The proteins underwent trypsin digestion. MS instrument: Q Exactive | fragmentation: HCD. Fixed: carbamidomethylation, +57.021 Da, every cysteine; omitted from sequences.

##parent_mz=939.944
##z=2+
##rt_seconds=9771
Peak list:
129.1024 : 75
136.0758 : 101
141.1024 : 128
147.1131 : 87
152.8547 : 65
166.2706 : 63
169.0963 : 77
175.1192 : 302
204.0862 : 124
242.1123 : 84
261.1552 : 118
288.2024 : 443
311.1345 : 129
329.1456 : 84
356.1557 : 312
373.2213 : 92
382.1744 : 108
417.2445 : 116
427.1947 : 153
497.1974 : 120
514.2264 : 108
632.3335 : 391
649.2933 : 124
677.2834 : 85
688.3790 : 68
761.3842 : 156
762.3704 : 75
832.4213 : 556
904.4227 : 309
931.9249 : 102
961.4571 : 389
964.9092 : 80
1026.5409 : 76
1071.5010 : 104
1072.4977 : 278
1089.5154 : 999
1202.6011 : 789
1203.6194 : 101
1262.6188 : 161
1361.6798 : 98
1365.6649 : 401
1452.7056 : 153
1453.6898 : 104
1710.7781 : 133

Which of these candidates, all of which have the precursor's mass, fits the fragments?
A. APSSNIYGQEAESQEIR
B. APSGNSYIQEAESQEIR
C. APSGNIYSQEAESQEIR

Result: B, APSGNSYIQEAESQEIR.

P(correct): 0.99
Fragment annotation: 1089.5154 y(9), 1202.6011 y(10), 832.4213 y(7), 288.2024 y(2), 1365.6649 y(11), 632.3335 y(5), 961.4571 y(8), 356.1557 int(PSGN), 904.4227 y(16)++, 175.1192 y(1), 1072.4977 y(9)-NH3, 761.3842 y(6), 427.1947 b(5), 1452.7056 y(12), 1710.7781 y(15), 311.1345 int(QEA-H2O), 141.1024 a(2), 649.2933 a(7), 497.1974 b(6)-NH3, 417.2445 y(3), 514.2264 b(6), 1071.5010 y(9)-H2O, 136.0758 immonium Y, 677.2834 b(7), 242.1123 int(PSG), 329.1456 int(QEA), 169.0963 b(2)